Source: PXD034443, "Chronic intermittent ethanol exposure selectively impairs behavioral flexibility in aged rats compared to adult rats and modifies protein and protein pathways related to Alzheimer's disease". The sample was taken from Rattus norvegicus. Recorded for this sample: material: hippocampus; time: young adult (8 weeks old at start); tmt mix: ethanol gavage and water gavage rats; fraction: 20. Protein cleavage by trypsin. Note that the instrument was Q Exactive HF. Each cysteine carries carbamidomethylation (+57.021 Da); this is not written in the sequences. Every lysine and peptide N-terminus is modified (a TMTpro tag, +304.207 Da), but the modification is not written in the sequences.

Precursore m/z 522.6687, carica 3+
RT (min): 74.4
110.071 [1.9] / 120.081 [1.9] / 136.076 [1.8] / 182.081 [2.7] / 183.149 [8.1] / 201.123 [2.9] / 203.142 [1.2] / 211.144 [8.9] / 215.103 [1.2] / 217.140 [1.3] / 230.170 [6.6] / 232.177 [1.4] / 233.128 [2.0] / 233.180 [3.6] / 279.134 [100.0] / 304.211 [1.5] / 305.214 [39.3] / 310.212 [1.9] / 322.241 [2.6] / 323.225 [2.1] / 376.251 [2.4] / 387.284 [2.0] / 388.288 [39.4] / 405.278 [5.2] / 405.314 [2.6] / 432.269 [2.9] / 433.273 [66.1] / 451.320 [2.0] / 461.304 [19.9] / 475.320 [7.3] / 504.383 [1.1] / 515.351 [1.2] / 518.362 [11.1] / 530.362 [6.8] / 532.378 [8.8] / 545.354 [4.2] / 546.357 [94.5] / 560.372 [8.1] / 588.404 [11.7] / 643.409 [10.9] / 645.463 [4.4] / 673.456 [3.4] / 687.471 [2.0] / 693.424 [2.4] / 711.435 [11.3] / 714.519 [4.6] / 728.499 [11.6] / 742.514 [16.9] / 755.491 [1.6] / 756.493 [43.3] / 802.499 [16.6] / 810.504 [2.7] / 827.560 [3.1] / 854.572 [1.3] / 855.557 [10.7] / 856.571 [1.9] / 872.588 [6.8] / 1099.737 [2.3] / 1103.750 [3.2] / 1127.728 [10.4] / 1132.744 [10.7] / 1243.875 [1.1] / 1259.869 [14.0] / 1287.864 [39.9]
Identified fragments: y1 +Y at 182.08, y2 +P at 279.13, y3 +K at 711.44, y4 +V at 810.50, b1 +Q at 433.27, b2 +L at 546.36, b3 +P at 643.41, b4 +L at 756.49, b5 +V at 855.56, b6 +K at 1287.86, y3-H2O at 693.42, a1 at 405.28, a2 at 518.36, a4 at 728.50, a6 at 1259.87, int(LP-CO) at 183.15, int(LP) at 211.14, int(PLV) at 310.21, int(VK-CO) at 504.38, int(KP) at 530.36, int(VK) at 532.38, int(LVK) at 645.46, int(PLVK) at 742.51, Imm-Y at 136.08, intact tag at 305.21
Best match: QLPLVKPY (confidence 0.99)
Explained intensity: 72%
Backbone bonds with an ion: 7 of 7
Protein: Clathrin heavy chain 1 (Cltc, P11442)
Protein positions: 1444-1451
Taxon: Rattus norvegicus
Cleavage: one end was not made by the enzyme
Residues whose order the peaks leave open: none